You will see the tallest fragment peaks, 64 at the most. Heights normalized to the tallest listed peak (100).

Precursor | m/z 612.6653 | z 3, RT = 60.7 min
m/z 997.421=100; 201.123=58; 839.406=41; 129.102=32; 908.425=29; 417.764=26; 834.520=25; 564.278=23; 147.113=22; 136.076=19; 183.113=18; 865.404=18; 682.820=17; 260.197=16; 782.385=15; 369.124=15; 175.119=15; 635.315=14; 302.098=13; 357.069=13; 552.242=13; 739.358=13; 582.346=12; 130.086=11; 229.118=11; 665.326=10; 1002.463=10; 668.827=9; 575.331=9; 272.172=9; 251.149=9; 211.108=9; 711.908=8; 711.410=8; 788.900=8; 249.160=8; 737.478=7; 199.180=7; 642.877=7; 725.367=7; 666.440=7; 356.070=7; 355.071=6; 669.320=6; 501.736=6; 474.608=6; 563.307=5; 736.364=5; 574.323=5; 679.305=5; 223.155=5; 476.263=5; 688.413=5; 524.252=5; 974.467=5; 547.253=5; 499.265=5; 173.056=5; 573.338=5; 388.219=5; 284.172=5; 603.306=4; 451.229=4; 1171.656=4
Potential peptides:
#1 DGELHIAEHPAGHLVLK [confident]
Monoisotopic mass: 1834.9690 Da
Precursor error: +2.8 ppm
Matched intensity: 36%
Bonds covered: 13 of 16
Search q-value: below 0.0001
Observed mass: 1834.974 Da
Order not fixed by the main ion series: P10-H13
Ions assigned: y1-H2O (129.102), y1-NH3 (130.086), y1 (147.113), b2 (173.056), y2 (260.197), b3 (302.098), y8++ (417.764), int HIAE (451.229), int PAGHL (476.263), b9++ (501.736), b5 (552.242), y16+++ (574.323), int PAGHLV (575.331), y12++ (642.877), b6 (665.326), b13++ (682.820), y13++ (711.410), y13++ isotope (711.908), b7 (736.364), b14++ (739.358), b15++ (788.900), y8 (834.520), b8 (865.404), a9 (974.467), b9 (1002.463), y11 (1171.656)

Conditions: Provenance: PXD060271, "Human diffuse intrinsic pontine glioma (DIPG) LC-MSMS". Biological source: Homo sapiens. enzyme=trypsin. Run on Q Exactive HF, fragmented with HCD.